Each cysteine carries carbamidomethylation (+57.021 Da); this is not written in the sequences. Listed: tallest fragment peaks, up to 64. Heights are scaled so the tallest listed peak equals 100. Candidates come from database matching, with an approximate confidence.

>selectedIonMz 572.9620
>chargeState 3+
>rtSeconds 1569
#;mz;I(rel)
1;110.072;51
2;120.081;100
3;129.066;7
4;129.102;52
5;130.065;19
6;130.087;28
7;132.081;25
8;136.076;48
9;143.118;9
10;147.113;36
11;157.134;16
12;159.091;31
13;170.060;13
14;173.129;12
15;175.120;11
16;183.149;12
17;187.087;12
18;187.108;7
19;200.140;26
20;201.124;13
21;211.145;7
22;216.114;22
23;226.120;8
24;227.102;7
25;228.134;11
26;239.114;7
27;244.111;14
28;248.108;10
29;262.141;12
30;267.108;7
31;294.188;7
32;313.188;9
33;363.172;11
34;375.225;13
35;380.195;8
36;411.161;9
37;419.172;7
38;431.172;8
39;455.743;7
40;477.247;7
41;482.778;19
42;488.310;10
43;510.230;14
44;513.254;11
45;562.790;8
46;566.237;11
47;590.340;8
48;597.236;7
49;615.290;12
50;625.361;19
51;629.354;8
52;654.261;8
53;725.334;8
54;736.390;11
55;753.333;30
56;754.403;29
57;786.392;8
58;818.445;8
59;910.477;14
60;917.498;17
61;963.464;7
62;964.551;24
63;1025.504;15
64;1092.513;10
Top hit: GWDTHGVPIEHIIDK
Chance of being right: 0.99
Calculated monoisotopic mass: 1715.8631 Da | Error: +0.6 ppm | Share of listed intensity explained: 47% | Cleavages seen: 11 of 14 | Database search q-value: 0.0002 | Protein match: Isoleucine--tRNA ligase, cytoplasmic (ILS1, P09436) | Position in protein: 83-97 | Measured neutral mass: 1715.864 Da | Peptide ends: one end was not made by the enzyme | Order not shown by the fragments: G1-W2, D3-T4, P8-I9
Fragment annotation: y1-H2O = 129.102; imm(H) = 110.072; y1 = 147.113; imm(W) = 159.091; b7 = 753.333; y6 = 754.403; y1-NH3 = 130.087; y8 = 964.551; a2 = 216.114; y5 = 625.361; y8²⁺ = 482.778; b2 = 244.111; y3 = 375.225; y2 = 262.141; b11²⁺ = 615.290; y4 = 488.310; b10 = 1092.513; internal DTHG = 411.161; y5²⁺ = 313.188; b6 = 654.261; internal IEH = 380.195; y11²⁺ = 629.354; a7 = 725.334; internal PIEH = 477.247; b9 = 963.464; b5 = 597.236

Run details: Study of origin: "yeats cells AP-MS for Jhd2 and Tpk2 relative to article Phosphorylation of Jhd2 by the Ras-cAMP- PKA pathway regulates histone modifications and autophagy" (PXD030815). The biological source of the sample is Saccharomyces cerevisiae. The study asks how glucose availability, via the Ras-cAMP-PKA pathway, regulates histone H3K4 trimethylation through phosphorylation of the demethylase Jhd2 by the PKA subunit Tpk2. Affinity purification-mass spectrometry of tagged Jhd2 and Tpk2 from yeast was used to find interacting proteins and to map Jhd2 phosphorylation sites (S321, S340). Sample conditions: material: affinity-purified protein complexes from cell lysate; medium: YPD rich medium; time: grown to OD600 1.0; extract: anti-FLAG or IgG bead affinity purification, on-bead trypsin digest. Peptides were generated by digestion with trypsin. The spectra come from Q Exactive HF, and fragmentation was by HCD.